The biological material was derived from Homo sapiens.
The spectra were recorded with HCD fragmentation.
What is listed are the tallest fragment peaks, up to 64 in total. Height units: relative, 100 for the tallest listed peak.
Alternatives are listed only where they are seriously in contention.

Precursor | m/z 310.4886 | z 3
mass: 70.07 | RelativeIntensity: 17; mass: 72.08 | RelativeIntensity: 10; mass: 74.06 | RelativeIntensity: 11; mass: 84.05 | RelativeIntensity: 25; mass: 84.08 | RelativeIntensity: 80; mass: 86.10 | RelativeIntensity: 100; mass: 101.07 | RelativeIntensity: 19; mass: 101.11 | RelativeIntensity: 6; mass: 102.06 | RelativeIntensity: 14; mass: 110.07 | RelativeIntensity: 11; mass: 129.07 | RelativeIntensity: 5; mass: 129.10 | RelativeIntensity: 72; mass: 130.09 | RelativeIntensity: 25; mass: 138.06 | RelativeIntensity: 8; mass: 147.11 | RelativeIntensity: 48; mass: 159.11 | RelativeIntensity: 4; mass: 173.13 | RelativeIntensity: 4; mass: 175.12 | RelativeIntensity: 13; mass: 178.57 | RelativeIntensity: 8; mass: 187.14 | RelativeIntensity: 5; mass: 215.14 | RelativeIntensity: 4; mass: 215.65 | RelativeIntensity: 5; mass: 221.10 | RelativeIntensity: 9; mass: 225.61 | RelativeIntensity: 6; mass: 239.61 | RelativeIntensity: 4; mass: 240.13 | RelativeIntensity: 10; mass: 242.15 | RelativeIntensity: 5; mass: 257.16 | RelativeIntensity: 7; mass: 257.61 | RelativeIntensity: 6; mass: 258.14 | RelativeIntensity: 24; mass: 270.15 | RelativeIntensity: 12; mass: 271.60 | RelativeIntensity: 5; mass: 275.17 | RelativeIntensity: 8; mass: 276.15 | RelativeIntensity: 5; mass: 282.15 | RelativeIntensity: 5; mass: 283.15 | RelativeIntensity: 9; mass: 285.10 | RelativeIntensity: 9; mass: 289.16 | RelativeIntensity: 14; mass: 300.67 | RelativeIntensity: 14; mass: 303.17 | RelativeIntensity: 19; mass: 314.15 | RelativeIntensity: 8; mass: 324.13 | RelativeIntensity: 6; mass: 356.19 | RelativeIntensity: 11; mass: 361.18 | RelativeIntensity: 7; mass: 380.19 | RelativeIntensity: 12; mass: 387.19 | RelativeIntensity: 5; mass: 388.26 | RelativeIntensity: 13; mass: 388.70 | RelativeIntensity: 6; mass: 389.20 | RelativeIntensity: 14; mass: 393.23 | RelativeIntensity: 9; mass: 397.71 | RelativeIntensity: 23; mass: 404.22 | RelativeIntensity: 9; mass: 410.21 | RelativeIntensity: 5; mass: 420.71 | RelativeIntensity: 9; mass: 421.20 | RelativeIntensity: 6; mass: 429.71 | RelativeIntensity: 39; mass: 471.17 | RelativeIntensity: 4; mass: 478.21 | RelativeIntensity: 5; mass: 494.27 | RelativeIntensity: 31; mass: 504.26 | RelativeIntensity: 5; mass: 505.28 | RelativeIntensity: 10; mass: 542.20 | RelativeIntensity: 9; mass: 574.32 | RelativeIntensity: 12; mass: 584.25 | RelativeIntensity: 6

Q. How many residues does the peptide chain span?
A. A total of 8 residues.

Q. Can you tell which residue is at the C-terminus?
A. Lysine, K.

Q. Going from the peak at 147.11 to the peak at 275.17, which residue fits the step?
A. Here the gap is 128.06, a match for glutamine (Q) with its residue mass of 128.06.

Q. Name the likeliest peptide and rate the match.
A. {"AM[+15.9949]HGELQK": 0.99}

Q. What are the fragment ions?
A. y1++ 74.06; E-H2O immonium 84.05; K-NH3 immonium 84.08; L/I immonium 86.10; Q immonium 101.07; K immonium 101.11; E immonium 102.06; H immonium 110.07; y1-H2O 129.10; y1-NH3 130.09; y1 147.11; b3++ 178.57; y2-H2O 257.16; y2-NH3 258.14; b5++ 271.60; y2 275.17; prec-CH4SO+++ 289.16; internal HGE 324.13; y6++ 356.19; y3 388.26; y7-CH4SO++ 397.71; y7-H2O++ 420.71; y7-NH3++ 421.20; y7++ 429.71; internal M[+15.9949]HGE 471.17; b5-CH4SO 478.21; b5 542.20; y5 574.32

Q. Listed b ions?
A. b3 and b5.

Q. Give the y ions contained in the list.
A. y1, y2, y3, y5, y6 and y7.

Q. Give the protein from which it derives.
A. DNA-dependent protein kinase catalytic subunit (PRKDC, P78527), residues 3068 to 3075.

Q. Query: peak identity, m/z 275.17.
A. m/z 275.17 is y2: the last 2 residues (QK), charge 1+.